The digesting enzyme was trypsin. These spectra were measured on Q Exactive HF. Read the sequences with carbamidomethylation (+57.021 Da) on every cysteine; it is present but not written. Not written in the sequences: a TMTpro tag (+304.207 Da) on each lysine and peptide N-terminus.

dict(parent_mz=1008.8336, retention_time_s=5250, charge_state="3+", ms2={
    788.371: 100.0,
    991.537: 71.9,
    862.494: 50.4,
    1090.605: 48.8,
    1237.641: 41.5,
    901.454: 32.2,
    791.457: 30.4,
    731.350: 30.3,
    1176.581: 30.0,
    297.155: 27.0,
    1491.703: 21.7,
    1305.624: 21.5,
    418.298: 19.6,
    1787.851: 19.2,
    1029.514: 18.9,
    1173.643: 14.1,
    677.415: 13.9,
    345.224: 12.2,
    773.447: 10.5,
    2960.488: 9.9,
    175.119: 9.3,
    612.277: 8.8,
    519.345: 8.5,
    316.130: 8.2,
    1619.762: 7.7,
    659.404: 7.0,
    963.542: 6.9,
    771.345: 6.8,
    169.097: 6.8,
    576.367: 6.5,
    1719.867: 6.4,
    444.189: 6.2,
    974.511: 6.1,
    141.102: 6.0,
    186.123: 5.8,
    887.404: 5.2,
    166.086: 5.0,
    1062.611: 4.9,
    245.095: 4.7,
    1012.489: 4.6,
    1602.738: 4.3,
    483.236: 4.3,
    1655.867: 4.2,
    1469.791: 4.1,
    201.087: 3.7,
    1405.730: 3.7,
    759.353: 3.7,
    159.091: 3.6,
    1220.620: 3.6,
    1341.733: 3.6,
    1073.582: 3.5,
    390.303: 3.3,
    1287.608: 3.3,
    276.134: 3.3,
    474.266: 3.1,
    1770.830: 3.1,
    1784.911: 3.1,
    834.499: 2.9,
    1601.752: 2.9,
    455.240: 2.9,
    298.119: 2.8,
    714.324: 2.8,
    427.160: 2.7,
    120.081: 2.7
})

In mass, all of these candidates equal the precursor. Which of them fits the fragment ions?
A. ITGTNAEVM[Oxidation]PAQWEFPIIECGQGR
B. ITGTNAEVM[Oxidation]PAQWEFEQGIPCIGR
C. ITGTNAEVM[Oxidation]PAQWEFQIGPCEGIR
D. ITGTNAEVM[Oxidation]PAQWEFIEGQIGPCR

Answer: C
The b and y ions that match come to 18 for A, 19 for B, 23 for C and 18 for D.

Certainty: very high, 99%
Identified fragments: 175.119 [y1] | 345.224 [y3] | 474.266 [y4] | 731.350 [y6] | 788.371 [y7] | 901.454 [y8] | 1029.514 [y9] | 1176.581 [y10] | 1305.624 [y11] | 1491.703 [y12] | 1619.762 [y13] | 1787.851 [y15] | 418.298 [b1] | 519.345 [b2] | 576.367 [b3] | 677.415 [b4] | 791.457 [b5] | 862.494 [b6] | 991.537 [b7] | 1090.605 [b8] | 1237.641 [b9] | 1405.730 [b11] | 1719.867 [b13] | 714.324 [y6-NH3] | 771.345 [y7-NH3] | 1012.489 [y9-NH3] | 1287.608 [y11-H2O] | 1601.752 [y13-H2O] | 1602.738 [y13-NH3] | 1770.830 [y15-NH3] | 659.404 [b4-H2O] | 773.447 [b5-H2O] | 974.511 [b7-NH3] | 1073.582 [b8-NH3] | 1173.643 [b9-CH4SO] | 1220.620 [b9-NH3] | 1341.733 [b11-CH4SO] | 1469.791 [b12-CH4SO] | 1655.867 [b13-CH4SO] | 1784.911 [b14-CH4SO] | 390.303 [a1] | 834.499 [a6] | 963.542 [a7] | 1062.611 [a8] | 141.102 [int PA-CO] | 169.097 [int PA] | 201.087 [int AE] | 245.095 [int M[Oxidation]P] | 276.134 [int FQ] | 297.155 [int PAQ] | 298.119 [int WE-H2O] | 316.130 [int WE] | 444.189 [int QWE] | 483.236 [int PAQW] | 612.277 [int PAQWE] | 120.081 [Imm-F] | 159.091 [Imm-W]